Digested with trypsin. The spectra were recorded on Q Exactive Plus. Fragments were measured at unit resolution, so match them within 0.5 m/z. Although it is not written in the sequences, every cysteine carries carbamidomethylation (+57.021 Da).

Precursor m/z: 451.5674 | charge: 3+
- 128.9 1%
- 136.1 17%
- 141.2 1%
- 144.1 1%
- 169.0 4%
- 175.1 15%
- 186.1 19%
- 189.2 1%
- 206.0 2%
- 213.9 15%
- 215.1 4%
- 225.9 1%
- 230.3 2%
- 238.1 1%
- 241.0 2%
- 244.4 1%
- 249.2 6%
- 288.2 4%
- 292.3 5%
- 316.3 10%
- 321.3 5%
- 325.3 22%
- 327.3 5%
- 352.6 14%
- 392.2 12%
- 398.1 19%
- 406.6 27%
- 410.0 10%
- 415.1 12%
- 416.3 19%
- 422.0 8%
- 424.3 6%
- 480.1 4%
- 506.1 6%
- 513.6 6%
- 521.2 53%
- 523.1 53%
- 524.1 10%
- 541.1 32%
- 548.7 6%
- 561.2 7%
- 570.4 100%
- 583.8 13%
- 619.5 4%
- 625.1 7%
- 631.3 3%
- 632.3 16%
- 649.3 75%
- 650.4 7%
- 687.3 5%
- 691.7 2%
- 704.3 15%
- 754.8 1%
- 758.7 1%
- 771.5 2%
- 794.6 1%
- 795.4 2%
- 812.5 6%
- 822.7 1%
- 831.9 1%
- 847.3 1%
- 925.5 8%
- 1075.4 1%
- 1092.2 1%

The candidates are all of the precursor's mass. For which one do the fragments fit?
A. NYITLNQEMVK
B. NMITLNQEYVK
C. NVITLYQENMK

NVITLYQENMK, choice C.

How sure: very high
What each peak is: {"392.2": "y3", "521.2": "y4", "649.3": "y5", "325.3": "y5 2+", "812.5": "y6", "406.6": "y6 2+", "925.5": "y7", "570.4": "y9 2+", "327.3": "b3", "704.3": "b6", "352.6": "b6 2+", "631.3": "y5-H2O", "632.3": "y5-NH3", "316.3": "y5-H2O 2+", "795.4": "y6-NH3", "186.1": "a2", "136.1": "Imm-Y", "650.4": "y5 isotope"}